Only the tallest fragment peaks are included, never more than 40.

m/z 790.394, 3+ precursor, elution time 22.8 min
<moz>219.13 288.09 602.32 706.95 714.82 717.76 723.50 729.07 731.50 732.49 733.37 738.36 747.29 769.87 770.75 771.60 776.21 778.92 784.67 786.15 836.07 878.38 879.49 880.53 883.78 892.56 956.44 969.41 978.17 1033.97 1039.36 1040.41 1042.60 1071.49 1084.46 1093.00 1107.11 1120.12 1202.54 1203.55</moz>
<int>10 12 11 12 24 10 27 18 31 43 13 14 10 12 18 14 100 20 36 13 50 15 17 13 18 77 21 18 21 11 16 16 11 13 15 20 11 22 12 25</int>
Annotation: 706.95 = y12++; 836.07 = y14++ +EE; 892.56 = y15++ +L; 978.17 = y16++ +K[+43.0058]; 1042.60 = y17++ +E; 1093.00 = y18++ +T; 729.07 = y18+++; 732.49 = b19+++; 731.50 = b13-H2O++; 784.67 = precursor-H2O+++
Best hit: IATEK[+43.0058]LEEATHNVDESERVR 35%
Measured neutral mass: 2368.160 Da

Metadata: The sample under study is from Caenorhabditis elegans. Experimental condition: strain: N2; genotype: wild type; material: whole worms; time: young adult; extract: amyloid enrichment (water-recovered, NaCl-precipitated insoluble fraction). Digestion: trypsin. Run on Orbitrap Fusion Lumos, fragmented with HCD. Fragment masses are of low resolution, good to about 0.5 m/z.